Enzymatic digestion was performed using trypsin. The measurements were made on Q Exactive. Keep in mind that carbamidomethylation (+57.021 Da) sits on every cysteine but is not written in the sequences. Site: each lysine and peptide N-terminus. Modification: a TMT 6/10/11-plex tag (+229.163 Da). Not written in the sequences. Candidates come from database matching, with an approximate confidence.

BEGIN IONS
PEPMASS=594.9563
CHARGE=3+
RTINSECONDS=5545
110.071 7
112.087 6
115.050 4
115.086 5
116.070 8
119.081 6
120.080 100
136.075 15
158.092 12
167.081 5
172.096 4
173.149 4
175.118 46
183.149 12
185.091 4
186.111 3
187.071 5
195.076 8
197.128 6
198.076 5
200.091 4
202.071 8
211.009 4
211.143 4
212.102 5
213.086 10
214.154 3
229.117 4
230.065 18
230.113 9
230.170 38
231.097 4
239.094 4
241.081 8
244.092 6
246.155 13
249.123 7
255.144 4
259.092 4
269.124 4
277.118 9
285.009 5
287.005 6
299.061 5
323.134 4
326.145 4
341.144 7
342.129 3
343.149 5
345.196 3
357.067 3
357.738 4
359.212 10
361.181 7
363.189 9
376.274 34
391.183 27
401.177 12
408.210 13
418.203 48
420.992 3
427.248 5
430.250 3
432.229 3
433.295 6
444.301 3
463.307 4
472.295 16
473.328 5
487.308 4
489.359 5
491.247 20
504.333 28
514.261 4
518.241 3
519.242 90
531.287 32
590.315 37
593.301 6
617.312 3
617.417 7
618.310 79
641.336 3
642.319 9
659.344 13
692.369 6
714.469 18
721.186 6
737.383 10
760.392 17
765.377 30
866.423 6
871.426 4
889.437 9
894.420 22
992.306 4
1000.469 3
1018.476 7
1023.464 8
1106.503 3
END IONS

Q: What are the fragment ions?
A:
175.118: y1+ +R
361.181: y3+ +GE
418.203: y4+ +G
531.287: y5+ +I
659.344: y6+ +Q
760.392: y7+ +T
889.437: y8+ +E
1018.476: y9+ +E
519.242: b2+ +CQ[+0.9840]
618.310: b3+ +V
765.377: b4+ +F
894.420: b5+ +E
1023.464: b6+ +E
158.092: y1-NH3+
401.177: y4-NH3+
514.261: y5-NH3+
641.336: y6-H2O+
642.319: y6-NH3+
871.426: y8-H2O+
1000.469: y9-H2O+
1106.503: b7-H2O+
491.247: a2+
590.315: a3+
737.383: a4+
866.423: a5+
115.050: int. GG
187.071: int. GE
212.102: int. TQ-H2O
213.086: int. ET-H2O
229.117: int. Q[+0.9840]V
230.113: int. TQ
231.097: int. ET
241.081: int. EE-H2O
244.092: int. GGE
249.123: int. FE-CO
259.092: int. EE
277.118: int. FE
112.087: imm R-NH3
120.080: imm F
230.170: whole tag

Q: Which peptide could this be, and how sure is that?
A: CQ[+0.9840]VFEETQIGGER (high)

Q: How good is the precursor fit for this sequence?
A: Calculation gives m/z 594.9558, hence an error of +0.8 ppm.

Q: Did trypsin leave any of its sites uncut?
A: No, none.

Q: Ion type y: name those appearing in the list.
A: y1, y3, y4, y5, y6, y7, y8 and y9.